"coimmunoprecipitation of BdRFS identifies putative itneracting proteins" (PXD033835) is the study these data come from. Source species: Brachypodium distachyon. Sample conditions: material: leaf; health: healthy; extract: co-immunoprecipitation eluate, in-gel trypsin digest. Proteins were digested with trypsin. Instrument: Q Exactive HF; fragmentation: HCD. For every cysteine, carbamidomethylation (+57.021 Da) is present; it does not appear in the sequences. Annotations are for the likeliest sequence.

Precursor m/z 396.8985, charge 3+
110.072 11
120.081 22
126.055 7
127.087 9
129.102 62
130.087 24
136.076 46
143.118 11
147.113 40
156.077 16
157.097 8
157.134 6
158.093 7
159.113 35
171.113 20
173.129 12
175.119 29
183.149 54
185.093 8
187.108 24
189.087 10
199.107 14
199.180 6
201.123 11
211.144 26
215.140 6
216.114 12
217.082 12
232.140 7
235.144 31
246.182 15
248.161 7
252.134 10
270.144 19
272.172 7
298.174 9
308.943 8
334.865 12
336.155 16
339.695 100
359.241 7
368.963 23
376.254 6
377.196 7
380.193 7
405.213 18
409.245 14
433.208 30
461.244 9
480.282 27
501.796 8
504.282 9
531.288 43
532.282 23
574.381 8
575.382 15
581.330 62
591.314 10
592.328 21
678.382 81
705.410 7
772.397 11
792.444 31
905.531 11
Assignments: 129.102 y1-18; 130.087 y1-17; 147.113 y1; 159.113 a2; 187.108 b2; 248.161 y2; 334.865 y9^3; 376.254 y3; 501.796 y9^2; 592.328 y5; 705.410 y6; 792.444 y7; 905.531 y8
Putative peptide: VSPLSLSEKTK [secure, 99%]
PTMs: none; Elemental formula: C52H93N13O18; Precursor mass error: -2.1 ppm; Bonds covered: 8 of 10; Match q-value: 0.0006